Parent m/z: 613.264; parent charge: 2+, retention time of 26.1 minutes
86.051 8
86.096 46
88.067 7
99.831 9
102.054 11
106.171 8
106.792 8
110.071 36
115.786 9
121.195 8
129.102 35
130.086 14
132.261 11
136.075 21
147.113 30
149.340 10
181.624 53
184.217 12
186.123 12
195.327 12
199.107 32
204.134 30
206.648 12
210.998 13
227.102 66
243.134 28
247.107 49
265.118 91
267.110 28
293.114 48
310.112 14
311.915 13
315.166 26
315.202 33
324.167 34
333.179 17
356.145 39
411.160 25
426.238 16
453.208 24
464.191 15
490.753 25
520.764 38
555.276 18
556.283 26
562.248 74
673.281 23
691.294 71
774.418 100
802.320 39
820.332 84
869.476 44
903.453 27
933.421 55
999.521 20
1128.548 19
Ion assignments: 147.113 is y1+ +K, 204.134 is y2+ +G, 333.179 is y3+ +E, 562.248 is y6+ +GGD, 691.294 is y7+ +E, 820.332 is y8+ +E, 933.421 is y9+ +L, 293.114 is b2+ +EY, 129.102 is y1-H2O+, 130.086 is y1-NH3+, 186.123 is y2-H2O+, 315.166 is y3-H2O+, 673.281 is y7-H2O+, 802.320 is y8-H2O+, 102.054 is a1+, 265.118 is a2+, 243.134 is LE internal, 86.096 is imm(L/I), 136.075 is imm(Y)
Peptide: EYLEEGGDEGK [0.99]
Mods: none; Molecular formula: C51H76N12O23; Theoretical neutral mass: 1224.5146 Da; Explained intensity: 45%; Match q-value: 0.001; Observed mass: 1224.513 Da

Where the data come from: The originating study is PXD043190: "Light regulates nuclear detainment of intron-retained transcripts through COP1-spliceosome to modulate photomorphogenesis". Organism(s): Arabidopsis thaliana. Conditions of this sample: genotype: DCS2 overexpression (YFP tag); treatment: immunoprecipitation bait DCS2 (YFP tag). Proteins were cut into peptides with trypsin. For these measurements the instrument was Orbitrap Fusion and fragmentation was done by HCD.